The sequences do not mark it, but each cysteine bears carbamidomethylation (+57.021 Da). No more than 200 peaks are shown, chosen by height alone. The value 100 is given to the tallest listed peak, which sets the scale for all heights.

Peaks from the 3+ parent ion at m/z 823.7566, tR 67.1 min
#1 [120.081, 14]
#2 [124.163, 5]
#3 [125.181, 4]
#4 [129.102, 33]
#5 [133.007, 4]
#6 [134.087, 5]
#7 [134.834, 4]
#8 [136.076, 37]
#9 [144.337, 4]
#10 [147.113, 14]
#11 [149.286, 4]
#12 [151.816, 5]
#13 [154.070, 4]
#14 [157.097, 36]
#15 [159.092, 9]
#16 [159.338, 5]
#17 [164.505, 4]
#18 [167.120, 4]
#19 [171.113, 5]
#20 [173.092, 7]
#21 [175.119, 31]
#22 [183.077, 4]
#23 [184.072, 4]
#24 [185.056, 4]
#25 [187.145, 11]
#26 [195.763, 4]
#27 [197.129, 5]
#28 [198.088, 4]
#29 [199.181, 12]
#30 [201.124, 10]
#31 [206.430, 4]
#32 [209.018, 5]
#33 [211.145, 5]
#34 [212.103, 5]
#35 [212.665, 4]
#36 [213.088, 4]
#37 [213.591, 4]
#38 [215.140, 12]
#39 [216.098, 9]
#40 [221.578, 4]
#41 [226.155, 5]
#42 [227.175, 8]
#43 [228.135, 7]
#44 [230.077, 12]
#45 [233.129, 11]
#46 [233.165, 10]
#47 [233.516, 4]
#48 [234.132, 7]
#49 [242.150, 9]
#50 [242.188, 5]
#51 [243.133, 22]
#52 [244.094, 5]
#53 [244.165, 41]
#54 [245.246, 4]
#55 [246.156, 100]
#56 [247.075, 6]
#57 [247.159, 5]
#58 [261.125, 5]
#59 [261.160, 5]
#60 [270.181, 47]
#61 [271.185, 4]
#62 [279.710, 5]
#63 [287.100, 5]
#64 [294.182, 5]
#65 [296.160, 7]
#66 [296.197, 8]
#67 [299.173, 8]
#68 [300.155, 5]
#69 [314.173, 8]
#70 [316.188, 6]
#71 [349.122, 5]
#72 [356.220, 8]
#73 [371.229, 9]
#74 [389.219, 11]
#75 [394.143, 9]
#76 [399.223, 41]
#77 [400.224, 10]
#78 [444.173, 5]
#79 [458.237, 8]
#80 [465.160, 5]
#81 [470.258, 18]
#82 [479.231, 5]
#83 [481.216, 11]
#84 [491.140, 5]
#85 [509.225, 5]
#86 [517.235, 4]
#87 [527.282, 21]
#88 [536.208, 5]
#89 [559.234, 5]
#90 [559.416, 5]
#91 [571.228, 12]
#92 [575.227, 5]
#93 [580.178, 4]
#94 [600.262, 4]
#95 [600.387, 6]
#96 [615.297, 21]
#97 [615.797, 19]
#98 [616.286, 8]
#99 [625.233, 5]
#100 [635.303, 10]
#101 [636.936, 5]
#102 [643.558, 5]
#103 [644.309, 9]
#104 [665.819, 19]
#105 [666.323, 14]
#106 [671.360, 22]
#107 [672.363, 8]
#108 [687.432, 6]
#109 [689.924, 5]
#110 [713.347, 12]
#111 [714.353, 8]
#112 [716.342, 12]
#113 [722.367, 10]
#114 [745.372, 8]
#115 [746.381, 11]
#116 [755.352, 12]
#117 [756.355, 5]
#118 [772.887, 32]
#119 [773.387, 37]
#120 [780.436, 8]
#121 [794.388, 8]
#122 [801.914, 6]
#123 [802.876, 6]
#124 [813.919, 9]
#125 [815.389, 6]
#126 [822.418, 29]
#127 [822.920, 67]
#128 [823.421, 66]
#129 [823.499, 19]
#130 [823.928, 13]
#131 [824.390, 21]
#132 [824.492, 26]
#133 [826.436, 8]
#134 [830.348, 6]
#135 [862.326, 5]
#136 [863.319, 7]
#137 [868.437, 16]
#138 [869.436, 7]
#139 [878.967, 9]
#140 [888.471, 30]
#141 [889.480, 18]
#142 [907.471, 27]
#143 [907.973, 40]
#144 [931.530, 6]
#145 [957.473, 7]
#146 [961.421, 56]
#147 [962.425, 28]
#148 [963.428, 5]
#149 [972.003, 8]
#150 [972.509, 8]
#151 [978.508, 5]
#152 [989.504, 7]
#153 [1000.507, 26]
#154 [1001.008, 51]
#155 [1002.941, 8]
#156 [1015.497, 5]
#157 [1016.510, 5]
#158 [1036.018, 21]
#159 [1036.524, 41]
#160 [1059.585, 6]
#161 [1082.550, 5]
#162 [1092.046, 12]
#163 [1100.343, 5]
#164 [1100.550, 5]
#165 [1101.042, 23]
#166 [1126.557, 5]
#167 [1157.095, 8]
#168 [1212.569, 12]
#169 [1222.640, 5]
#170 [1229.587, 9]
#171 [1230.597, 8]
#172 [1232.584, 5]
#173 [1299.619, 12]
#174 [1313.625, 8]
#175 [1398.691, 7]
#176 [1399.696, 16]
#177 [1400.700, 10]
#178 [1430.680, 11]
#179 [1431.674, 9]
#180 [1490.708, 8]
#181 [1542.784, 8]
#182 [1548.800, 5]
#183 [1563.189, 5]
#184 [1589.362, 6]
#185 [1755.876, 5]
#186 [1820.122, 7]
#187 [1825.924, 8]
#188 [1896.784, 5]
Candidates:
- [+43.0058]-LLEAGEGLVTITPTTGSDGRPDAR - 99%
Formula: C103H173N31O39 | Calculated mass: 2468.2507 Da | Precursor error: -1.1 ppm | Matched intensity: 43% | From protein: Dipeptidyl peptidase 3 (DPP3, Q9NY33) | Protein's organism: Homo sapiens | Precursor neutral mass: 2468.248 Da
Ion assignments:
| m/z | ion |
|---|---|
| 129.102 | a1 |
| 157.097 | b1 |
| 171.113 | int. GL |
| 175.119 | y1 |
| 187.145 | int. TI-CO |
| 197.129 | int. TI-H2O |
| 201.124 | int. VT |
| 213.088 | int. PD |
| 215.140 | int. TI |
| 242.188 | a2 |
| 243.133 | int. LE |
| 244.094 | int. GEG |
| 246.156 | y2 |
| 247.159 | y2 M+1 |
| 270.181 | b2 |
| 271.185 | b2 M+1 |
| 296.160 | int. LEA-H2O |
| 300.155 | int. EGL |
| 314.173 | int. LEA |
| 316.188 | int. TIT |
| 371.229 | a3 |
| 399.223 | b3 |
| 400.224 | b3 M+1 |
| 458.237 | y4 |
| 470.258 | b4 |
| 527.282 | b5 |
| 559.234 | int. PTTGSD |
| 615.297 | y12++ |
| 615.797 | y12++ M+1 |
| 665.819 | y13++ |
| 666.323 | y13++ M+1 |
| 671.360 | y6 |
| 672.363 | y6 M+1 |
| 713.347 | b7 |
| 714.353 | b7 M+1 |
| 722.367 | y14++ |
| 772.887 | y15++ |
| 773.387 | y15++ M+1 |
| 826.436 | b8 |
| 878.967 | y17++ |
| 907.471 | y18++ |
| 907.973 | y18++ M+1 |
| 972.003 | y19++ |
| 972.509 | y19++ M+1 |
| 1000.507 | y20++ |
| 1001.008 | y20++ M+1 |
| 1036.018 | y21++ |
| 1036.524 | y21++ M+1 |
| 1100.550 | y22++ |
| 1157.095 | y23++ |
| 1212.569 | y12-NH3 |
| 1229.587 | y12 |
| 1230.597 | y12 M+1 |

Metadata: Derived from Homo sapiens. Peptides were fragmented with HCD.